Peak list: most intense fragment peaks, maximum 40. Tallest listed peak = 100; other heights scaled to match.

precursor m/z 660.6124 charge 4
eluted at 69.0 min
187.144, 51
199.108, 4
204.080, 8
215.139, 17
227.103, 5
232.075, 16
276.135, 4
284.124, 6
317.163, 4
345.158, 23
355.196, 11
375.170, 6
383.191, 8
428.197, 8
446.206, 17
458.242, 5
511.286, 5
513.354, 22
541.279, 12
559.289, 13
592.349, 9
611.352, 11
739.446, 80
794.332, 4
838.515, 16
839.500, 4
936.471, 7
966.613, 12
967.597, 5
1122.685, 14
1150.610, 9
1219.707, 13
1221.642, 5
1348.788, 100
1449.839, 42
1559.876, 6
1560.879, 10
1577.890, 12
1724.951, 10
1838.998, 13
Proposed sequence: TIC(cam)AILENFQTPEGVKVPEPLRK
ID confidence: 99%
Competing matches: nothing close
Error: +2.0 ppm; Share of listed intensity explained: 87%; Protein match: serine--tRNA ligase (SMACR_07013, A0A8S8ZA81); Position in protein: 413-435; Observed mass: 2638.420 Da; Stretches of unproven order: T1-I2, L6-E7, P12-E13, G14-V15, P18-E19, P20-K23
Labelled peaks:
  1348.79 y12
  739.45 y6
  187.14 a2
  1449.84 y13
  345.16 int(IC(cam)A)
  513.35 y4
  215.14 b2
  446.21 b4
  838.52 y7
  232.08 int(C(cam)A)
  1122.69 y10
  559.29 b5
  1839.00 y16
  1577.89 y14
  541.28 b5-H2O
  966.61 y8
  1560.88 y14-NH3
  1724.95 y15
  428.20 b4-H2O
  204.08 int(C(cam)A-CO)
  383.19 int(PEGV)
  375.17 b3
  284.12 int(PEG)
  1559.88 y14-H2O
  227.10 int(PE)
  458.24 int(IC(cam)AI)
  511.29 int(PEGVK)
  276.14 int(FQ)
  199.11 int(TP)

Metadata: The sample is from Sordaria macrospora. Sample details: strain: R19027 (wild type); genotype: wild type; genome: PRJNA391581; material: mycelium; time: 7 days; medium: BMM liquid medium; method: trypsin digestion, pH 8. Enzyme used for proteolysis: trypsin.